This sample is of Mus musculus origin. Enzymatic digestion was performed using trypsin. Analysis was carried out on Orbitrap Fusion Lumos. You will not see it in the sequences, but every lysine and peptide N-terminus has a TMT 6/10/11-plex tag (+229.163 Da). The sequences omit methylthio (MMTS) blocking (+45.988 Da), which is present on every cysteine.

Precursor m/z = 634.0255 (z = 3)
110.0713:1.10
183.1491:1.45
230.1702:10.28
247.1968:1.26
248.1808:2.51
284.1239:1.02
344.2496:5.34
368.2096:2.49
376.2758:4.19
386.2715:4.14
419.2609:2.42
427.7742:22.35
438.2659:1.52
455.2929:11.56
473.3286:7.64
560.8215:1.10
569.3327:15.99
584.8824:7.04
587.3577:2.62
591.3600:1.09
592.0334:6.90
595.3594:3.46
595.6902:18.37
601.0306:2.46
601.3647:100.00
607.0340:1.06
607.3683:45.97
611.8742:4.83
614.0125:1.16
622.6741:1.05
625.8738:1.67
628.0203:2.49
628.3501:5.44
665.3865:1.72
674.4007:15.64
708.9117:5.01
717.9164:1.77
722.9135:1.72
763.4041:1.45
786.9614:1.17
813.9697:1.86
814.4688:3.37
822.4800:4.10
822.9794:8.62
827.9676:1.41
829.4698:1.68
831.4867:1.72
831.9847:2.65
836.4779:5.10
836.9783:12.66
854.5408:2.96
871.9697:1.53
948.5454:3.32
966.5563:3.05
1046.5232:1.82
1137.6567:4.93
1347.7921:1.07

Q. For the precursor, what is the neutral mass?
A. (m/z − 1.00728) × 3 = 1899.055 Da.

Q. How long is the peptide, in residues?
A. 12 residues in total.

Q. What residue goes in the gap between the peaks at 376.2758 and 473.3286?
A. Measured gap 97.0528 versus residue mass 97.0528: a match to proline (P).

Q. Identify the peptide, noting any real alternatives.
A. RS[Phospho]PLPGEPQRPK (99%)

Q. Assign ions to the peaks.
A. y1 +K (376.2758) | y2 +P (473.3286) | y5 +PQR (854.5408) | y5^2 (427.7742) | y8 +PGE (1137.6567) | y8^2 (569.3327) | y9^2 +L (625.8738) | y10 +P (1347.7921) | y10^2 (674.4007) | b1 +R (386.2715) | b4 +S[Phospho]PL (763.4041) | b7 +PGE (1046.5232) | y5-17^2 (419.2609) | y6-17 (966.5563) | y8-17^2 (560.8215) | y11-98^2 (708.9117) | b2-98 (455.2929) | b7-98 (948.5454) | b10-98^2 (665.3865) | precursor-98^3 (601.3647) | precursor-18^3 (628.0203) | precursor-17^3 (628.3501) | int. PGE (284.1239) | whole tag (230.1702)

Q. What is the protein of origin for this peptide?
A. DNA fragmentation factor subunit alpha (Dffa, O54786), residues 313 to 324.

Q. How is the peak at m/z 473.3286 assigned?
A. That peak, m/z 473.3286, is y2: the last 2 residues (PK), charge 1+.

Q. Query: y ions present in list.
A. y1, y2, y5, y8, y9 and y10.

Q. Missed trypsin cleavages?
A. 1, on the C-terminal side of R1.